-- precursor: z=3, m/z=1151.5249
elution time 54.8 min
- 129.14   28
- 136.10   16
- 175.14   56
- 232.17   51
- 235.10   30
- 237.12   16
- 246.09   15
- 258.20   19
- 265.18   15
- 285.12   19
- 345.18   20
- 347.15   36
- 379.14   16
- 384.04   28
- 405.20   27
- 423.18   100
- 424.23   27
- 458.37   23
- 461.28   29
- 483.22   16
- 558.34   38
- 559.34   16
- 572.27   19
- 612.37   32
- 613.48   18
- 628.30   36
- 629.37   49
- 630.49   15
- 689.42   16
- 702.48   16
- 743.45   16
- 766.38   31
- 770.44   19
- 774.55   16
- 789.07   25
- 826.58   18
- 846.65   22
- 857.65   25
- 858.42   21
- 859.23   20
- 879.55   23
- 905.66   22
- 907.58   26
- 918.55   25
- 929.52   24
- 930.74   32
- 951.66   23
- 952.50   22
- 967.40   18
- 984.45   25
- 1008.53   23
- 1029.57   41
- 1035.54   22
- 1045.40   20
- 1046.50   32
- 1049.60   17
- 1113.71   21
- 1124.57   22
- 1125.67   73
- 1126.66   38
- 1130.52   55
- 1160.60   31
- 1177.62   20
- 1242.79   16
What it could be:
1. WVHPSQVASTQGTGMGGMTSM[Oxidation]QTM[Oxidation]YHGNLLGR (tentative)
2. WVHPSQVASTQGTGMGGM[Oxidation]TSMQTM[Oxidation]YHGNLLGR (doubtful)
3. WVHPSQVASTQGTGM[Oxidation]GGMTSMQTM[Oxidation]YHGNLLGR (doubtful)
Localization is not certain.
From protein: Fatty acid synthase (MSMEI_4637, I7GCU8); Residues: 2672-2703; Taxon: Mycolicibacterium smegmatis; Neutral mass: 3451.553 Da
Peak labels under the best match: 136.10 = immonium Y | 175.14 = y1 | 232.17 = y2 | 258.20 = a2 | 345.18 = y3 | 405.20 = b3-H2O | 423.18 = b3 | 424.23 = b3 isotope | 458.37 = y4 | 572.27 = y5 | 612.37 = y6-NH3 | 629.37 = y6 | 630.49 = y6 isotope | 766.38 = y7 | 770.44 = y13++ | 929.52 = y8 | 1160.60 = y10-NH3 | 1177.62 = y10

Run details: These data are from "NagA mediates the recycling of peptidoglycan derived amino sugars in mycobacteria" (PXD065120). Sample origin: Mycolicibacterium smegmatis. Recorded for this sample: material: whole cells; medium: Middlebrook 7H9; time: mid-exponential phase (OD600 0.8); genotype: wild type. The proteins were cleaved with trypsin. Spectra were acquired on Orbitrap Fusion. Expect fragment mass errors of up to 0.5 m/z.